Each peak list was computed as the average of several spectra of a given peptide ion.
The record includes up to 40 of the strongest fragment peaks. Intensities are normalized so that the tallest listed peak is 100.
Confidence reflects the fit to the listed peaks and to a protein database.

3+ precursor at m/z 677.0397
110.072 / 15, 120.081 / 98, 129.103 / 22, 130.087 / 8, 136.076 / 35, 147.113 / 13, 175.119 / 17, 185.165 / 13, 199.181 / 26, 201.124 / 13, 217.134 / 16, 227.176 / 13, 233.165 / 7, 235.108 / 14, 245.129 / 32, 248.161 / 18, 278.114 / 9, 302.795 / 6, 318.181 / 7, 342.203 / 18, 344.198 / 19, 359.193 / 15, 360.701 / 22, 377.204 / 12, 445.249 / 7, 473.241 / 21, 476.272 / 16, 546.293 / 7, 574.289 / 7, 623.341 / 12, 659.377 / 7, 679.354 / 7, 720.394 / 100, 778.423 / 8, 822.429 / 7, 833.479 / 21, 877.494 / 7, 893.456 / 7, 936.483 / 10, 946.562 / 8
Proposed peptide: LLDIGFYNFLIPFVETK
How sure: 0.99
Other possibilities: nothing close
Mods: none | Molecular formula: C101H149N19O25 | Intensity explained: 82% | Bonds covered: 12 of 16 | Source protein: 5-keto-4-deoxy-D-glucarate aldolase (garL, P23522) | Location: 87-103 | Order not fixed by the main ion series: I4-F6, Y7-N8
Fragment matches: immonium F = 120.081 | y1-H2O = 129.103 | y1-NH3 = 130.087 | immonium Y = 136.076 | y1 = 147.113 | a2 = 199.181 | PF-CO internal = 217.134 | b2 = 227.176 | PF internal = 245.129 | y2 = 248.161 | YN internal = 278.114 | IGF internal = 318.181 | b3 = 342.203 | PFV internal = 344.198 | y3-H2O = 359.193 | y6++ = 360.701 | y3 = 377.204 | PFVE internal = 473.241 | y4 = 476.272 | PFVET internal = 574.289 | y5 = 623.341 | b6 = 659.377 | y6 = 720.394 | y7 = 833.479 | y15-NH3++ = 893.456 | b8 = 936.483 | y8 = 946.562

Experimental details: Source species: Escherichia coli. Note that fragmentation was by HCD.